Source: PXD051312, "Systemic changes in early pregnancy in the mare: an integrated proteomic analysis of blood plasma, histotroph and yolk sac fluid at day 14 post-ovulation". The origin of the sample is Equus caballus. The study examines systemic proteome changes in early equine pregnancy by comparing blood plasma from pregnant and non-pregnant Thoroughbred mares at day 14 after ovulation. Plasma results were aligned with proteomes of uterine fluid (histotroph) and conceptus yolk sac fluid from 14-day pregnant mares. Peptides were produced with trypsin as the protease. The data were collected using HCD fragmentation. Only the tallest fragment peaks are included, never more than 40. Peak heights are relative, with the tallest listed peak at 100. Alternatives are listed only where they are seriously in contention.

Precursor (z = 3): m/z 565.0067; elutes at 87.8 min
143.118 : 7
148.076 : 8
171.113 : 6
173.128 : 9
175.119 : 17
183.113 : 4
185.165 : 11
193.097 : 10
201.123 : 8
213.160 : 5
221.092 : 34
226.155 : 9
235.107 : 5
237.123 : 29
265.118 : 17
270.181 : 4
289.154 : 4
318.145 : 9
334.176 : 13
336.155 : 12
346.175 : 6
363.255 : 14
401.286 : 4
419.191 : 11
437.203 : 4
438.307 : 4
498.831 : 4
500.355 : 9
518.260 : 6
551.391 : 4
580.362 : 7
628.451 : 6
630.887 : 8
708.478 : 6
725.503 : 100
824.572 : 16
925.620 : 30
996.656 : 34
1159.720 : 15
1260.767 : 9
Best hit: YGLVTYATVPKVLIR (99%)
Formula: C81H133N19O20
Mass error: +0.5 ppm
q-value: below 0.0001
Protein: Complement factor B (CFB, A0A3Q2IDD2)
Position in protein: 309-323
Organism: Equus caballus
Measured neutral mass: 1691.998 Da
Order not shown by the fragments: Y1-G2
Fragment annotation: {"y1": 175.12, "y3": 401.29, "y4": 500.36, "y5": 628.45, "y6": 725.50, "y6^2": 363.26, "y7": 824.57, "y8": 925.62, "y9": 996.66, "y9^2": 498.83, "y10": 1159.72, "y10^2": 580.36, "y11": 1260.77, "y11^2": 630.89, "b2": 221.09, "b3": 334.18, "y6-NH3": 708.48, "a2": 193.10, "internal GL-CO": 143.12, "internal GL": 171.11, "internal VT-CO": 173.13, "internal VT-H2O": 183.11, "internal LV-CO": 185.17, "internal VT": 201.12, "internal LV": 213.16, "internal PK": 226.16, "internal YA": 235.11, "internal TY-CO": 237.12, "internal TY": 265.12, "internal GLV": 270.18, "internal TYA-H2O": 318.15, "internal TYA": 336.16, "internal TYAT": 437.20, "internal PKVL": 438.31, "internal PKVLI": 551.39}